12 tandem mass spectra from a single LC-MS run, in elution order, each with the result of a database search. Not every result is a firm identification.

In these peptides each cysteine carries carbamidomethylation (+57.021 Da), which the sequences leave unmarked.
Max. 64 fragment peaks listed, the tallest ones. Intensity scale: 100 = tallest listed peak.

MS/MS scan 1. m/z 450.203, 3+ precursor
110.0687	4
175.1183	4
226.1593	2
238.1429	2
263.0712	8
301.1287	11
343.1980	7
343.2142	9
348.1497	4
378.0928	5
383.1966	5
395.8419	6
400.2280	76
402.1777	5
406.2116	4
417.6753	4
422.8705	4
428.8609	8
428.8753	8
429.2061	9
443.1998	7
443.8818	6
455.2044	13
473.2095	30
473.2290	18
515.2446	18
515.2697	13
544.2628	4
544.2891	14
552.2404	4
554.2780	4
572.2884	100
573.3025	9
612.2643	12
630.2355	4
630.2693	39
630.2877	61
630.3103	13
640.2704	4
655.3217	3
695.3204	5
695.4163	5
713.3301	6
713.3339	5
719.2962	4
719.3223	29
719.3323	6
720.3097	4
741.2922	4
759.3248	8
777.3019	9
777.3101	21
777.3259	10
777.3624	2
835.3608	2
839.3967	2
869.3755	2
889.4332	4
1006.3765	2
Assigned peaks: -
Sequences that fit: no peptide assigned
Observed mass: 1347.587 Da

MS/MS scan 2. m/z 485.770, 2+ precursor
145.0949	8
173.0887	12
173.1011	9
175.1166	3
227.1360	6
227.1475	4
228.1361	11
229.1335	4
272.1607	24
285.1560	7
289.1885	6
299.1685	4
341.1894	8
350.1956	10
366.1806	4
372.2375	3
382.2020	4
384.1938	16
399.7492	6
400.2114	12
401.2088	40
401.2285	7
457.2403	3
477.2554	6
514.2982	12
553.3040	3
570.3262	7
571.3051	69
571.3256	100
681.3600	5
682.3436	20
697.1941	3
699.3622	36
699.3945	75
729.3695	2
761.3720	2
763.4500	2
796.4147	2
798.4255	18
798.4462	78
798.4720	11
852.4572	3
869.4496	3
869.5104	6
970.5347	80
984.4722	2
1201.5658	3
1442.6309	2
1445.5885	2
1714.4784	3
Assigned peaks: -
Sequences that fit: none found
Observed mass: 969.525 Da

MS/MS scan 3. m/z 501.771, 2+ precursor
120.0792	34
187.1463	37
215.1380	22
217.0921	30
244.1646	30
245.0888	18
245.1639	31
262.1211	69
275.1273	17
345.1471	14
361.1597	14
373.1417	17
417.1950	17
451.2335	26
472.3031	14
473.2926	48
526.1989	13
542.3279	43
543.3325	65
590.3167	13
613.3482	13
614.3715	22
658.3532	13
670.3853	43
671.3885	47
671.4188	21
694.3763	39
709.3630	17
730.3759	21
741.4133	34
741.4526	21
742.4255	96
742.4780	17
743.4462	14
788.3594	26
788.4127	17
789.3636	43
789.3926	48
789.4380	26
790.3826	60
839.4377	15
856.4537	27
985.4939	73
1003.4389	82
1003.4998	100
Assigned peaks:
120.0792	imm F
244.1646	y2
245.0888	b2-NH3
262.1211	b2
542.3279	y5
670.3853	y7
Sequences that fit:
1. FNAGAGLQPK	75%
2. other	25%
Observed mass: 1001.527 Da

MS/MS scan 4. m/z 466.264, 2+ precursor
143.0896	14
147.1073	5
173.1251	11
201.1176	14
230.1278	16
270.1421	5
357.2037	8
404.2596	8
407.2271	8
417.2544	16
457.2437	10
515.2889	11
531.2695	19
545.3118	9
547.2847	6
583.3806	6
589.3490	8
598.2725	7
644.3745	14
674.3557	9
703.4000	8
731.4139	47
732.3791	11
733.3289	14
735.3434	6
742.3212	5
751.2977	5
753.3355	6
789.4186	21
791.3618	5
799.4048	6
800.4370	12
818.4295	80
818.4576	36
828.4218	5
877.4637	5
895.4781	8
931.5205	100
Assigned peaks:
173.1251	a2
270.1421	b3-H2O
357.2037	y6-H2O++
515.2889	b5
644.3745	y5
731.4139	y6
800.4370	y7-H2O
818.4295	y7
931.5205	parent
Sequences that fit:
1. ISSLNLER	85%
2. other	15%
Intensity explained: 49% | Source protein: Na(+)/H(+) exchange regulatory cofactor NHE-RF (D915_008605, A0A4E0RU00) | Species: Fasciola hepatica | Observed mass: 930.513 Da

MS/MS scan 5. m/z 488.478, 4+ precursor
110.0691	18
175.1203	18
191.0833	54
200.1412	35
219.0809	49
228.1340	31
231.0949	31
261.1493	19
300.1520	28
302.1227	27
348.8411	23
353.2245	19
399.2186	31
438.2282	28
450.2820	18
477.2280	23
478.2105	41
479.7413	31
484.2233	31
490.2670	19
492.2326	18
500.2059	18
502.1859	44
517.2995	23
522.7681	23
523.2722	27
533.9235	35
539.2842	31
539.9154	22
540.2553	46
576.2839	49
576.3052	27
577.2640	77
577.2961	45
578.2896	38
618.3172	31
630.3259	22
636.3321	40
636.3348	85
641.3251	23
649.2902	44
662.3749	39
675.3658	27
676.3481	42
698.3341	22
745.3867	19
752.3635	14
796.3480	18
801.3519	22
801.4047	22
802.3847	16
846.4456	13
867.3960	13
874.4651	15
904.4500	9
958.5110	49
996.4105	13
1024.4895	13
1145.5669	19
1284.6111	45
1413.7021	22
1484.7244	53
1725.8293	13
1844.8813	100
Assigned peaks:
191.0833	a2
219.0809	b2
302.1227	b3-H2O
438.2282	y3
484.2233	parent-NH3++++
539.2842	y4
618.3172	y5-H2O
636.3348	y5
649.2902	b11-H2O++
1024.4895	y8-H2O
1284.6111	y10
1413.7021	y11-H2O
1484.7244	y12-H2O
Sequences that fit:
1. SMTEAFNKYQDPTYQK	90%
Intensity explained: 26% | Source protein: Tetraspanin (D915_010559, A0A4E0QTR4) | Species: Fasciola hepatica | Observed mass: 1949.883 Da

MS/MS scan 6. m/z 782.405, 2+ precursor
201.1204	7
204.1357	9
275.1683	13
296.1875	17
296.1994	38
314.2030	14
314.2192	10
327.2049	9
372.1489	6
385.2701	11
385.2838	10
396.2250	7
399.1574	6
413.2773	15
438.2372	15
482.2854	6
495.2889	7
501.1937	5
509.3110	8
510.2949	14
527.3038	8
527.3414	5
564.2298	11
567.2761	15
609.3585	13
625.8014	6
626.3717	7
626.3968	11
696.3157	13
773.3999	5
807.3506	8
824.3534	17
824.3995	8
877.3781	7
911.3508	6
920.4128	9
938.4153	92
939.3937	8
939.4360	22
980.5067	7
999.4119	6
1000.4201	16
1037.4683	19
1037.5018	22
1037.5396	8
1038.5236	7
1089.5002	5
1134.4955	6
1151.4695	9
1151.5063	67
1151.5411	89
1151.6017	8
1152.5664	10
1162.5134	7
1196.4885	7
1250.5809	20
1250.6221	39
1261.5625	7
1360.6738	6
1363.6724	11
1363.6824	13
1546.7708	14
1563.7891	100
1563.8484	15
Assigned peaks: -
Sequences that fit: no reliable match
Observed mass: 1562.795 Da

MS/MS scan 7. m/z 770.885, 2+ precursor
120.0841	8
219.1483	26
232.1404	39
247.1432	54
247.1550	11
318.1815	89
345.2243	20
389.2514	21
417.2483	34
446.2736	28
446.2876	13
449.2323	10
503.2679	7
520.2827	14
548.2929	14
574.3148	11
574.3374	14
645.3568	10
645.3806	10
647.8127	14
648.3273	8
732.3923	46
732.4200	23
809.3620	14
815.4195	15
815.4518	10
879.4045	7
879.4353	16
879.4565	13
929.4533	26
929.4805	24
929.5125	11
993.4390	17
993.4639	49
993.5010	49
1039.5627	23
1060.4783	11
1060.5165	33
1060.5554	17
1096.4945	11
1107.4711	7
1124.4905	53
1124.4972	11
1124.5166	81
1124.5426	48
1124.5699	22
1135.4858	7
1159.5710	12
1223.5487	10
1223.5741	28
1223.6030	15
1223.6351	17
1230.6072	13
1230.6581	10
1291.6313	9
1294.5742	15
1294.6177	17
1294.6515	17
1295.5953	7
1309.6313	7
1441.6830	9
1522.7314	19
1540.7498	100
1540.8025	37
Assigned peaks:
219.1483	a2
232.1404	y2
247.1432	b2
318.1815	b3
345.2243	y3
389.2514	a4
417.2483	b4
446.2736	y4
548.2929	b5
574.3374	y5
645.3568	y6
647.8127	y12++
732.3923	y7
809.3620	b7
879.4353	y8
929.4805	y9-CH4SO
993.4639	y9
1060.5165	y10-CH4SO
1107.4711	y10-NH3
1124.5166	y10
1223.5741	y11
1291.6313	b12-H2O
1294.6177	y12
1309.6313	b12
1441.6830	y13
1540.7498	parent
Sequences that fit:
1. VFAVMNM[Oxidation]SAQTLGR	99%
Intensity explained: 56% | Source protein: Multidrug resistance protein 2 (D915_007347, A0A4E0RJS6) | Species: Fasciola hepatica | Observed mass: 1539.755 Da

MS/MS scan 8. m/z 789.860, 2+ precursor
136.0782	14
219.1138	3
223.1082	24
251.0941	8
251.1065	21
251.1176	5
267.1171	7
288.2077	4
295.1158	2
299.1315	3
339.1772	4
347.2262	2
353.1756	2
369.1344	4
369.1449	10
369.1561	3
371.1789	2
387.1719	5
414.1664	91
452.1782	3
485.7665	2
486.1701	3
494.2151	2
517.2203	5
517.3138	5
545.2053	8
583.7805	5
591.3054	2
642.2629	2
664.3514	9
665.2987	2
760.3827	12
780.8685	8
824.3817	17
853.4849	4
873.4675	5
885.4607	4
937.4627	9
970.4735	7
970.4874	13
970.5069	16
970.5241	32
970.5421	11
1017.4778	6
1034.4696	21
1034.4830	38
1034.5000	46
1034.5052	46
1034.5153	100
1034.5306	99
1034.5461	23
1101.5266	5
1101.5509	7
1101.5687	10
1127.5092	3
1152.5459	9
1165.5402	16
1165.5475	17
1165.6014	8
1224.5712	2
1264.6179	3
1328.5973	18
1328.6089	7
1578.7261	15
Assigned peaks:
136.0782	imm Y
223.1082	a2
251.1065	b2
288.2077	y2
371.1789	PLC internal
414.1664	b3
517.3138	y4
545.2053	b4
642.2629	b5
664.3514	y5
760.3827	y6-CH4SO
780.8685	parent-H2O++
824.3817	y6
873.4675	y7-CH4SO
937.4627	y7
970.5241	y8-CH4SO
1017.4778	y8-NH3
1034.5153	y8
1165.5475	y9
1264.6179	y10-CH4SO
1328.6089	y10
1578.7261	parent
Sequences that fit:
1. SYYMPLCM[Oxidation]QTLR	99%
Intensity explained: 46% | Observed mass: 1577.705 Da

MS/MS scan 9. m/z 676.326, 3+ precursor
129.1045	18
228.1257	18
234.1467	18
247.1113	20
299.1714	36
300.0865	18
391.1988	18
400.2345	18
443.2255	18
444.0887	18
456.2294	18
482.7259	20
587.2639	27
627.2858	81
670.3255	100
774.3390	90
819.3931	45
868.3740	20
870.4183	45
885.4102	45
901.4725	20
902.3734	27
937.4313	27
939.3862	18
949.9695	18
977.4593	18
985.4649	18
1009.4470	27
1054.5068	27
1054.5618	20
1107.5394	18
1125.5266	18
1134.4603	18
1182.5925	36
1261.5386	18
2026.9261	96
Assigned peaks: -
Sequences that fit: unassigned
Observed mass: 2025.956 Da

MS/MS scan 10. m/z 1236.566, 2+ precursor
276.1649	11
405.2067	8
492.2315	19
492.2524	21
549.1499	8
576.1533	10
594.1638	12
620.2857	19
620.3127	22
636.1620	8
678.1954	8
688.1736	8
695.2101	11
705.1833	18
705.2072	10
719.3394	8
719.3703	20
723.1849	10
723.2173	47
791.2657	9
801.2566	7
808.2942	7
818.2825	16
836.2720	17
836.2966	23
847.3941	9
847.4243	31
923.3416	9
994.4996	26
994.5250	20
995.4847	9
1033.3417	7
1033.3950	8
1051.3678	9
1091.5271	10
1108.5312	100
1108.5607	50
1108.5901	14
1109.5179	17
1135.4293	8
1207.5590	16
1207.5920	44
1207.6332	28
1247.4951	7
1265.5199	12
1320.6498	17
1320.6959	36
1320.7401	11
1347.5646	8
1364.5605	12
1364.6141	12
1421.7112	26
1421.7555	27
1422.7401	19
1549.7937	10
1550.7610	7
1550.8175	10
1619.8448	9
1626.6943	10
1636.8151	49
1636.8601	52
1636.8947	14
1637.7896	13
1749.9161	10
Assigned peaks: -
Sequences that fit: not identified
Observed mass: 2471.117 Da

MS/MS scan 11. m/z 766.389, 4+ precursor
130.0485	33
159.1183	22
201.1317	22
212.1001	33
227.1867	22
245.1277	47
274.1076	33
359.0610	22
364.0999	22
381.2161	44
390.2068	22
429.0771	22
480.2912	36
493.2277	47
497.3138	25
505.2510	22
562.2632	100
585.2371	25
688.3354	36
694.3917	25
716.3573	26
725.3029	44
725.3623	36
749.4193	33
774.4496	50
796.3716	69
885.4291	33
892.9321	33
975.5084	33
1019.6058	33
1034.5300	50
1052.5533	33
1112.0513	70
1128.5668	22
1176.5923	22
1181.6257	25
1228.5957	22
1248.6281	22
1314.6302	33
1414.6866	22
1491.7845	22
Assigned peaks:
381.2161	b4-NH3
390.2068	y3
480.2912	b5-NH3
497.3138	b5
505.2510	y4
562.2632	y5
694.3917	b7-H2O
796.3716	y7
892.9321	y15++
1034.5300	b10-H2O
1052.5533	b10
Sequences that fit:
1. QIGVVSQEPNLLDM[Oxidation]TLRENIAYGDNTR	60%
2. other	40%
Observed mass: 3061.527 Da

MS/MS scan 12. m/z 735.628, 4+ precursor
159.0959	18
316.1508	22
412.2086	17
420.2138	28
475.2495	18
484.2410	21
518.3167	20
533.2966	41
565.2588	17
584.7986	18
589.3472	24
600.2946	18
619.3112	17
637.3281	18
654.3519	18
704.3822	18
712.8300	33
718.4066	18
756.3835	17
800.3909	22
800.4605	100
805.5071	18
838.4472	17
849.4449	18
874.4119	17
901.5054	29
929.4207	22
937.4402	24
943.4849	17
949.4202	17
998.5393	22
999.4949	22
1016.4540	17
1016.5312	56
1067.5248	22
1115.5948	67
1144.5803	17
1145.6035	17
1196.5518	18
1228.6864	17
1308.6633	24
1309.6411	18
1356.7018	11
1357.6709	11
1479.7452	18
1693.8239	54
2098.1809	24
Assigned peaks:
316.1508	y3-NH3
420.2138	y4
533.2966	y5
712.8300	b12++
800.4605	y8
901.5054	y9
998.5393	y10-H2O
999.4949	y10-NH3
1016.5312	y10
1115.5948	y11
1196.5518	b10
1228.6864	y12
1309.6411	b11
1693.8239	b15-H2O
Sequences that fit:
1. LQCSM[Oxidation]LHNPVLDSVTIVDTPGILSGEK	90%
Intensity explained: 46% | Source protein: Receptor Mediated Endocytosis family member (D915_004572, A0A2H1CDS8) | Species: Fasciola hepatica | Observed mass: 2938.483 Da

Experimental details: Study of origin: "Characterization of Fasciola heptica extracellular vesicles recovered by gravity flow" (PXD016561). The sample under study is from Fasciola hepatica. The study characterises the protein cargo of extracellular vesicles released in vitro by adult Fasciola hepatica and isolated by a gravity flow dialysis method, comparing it with vesicles from differential centrifugation, and tests their immunomodulatory effects on murine dendritic cells. The deposited data are a shotgun proteomics identification of the gravity-flow vesicles. Digestion enzyme: trypsin.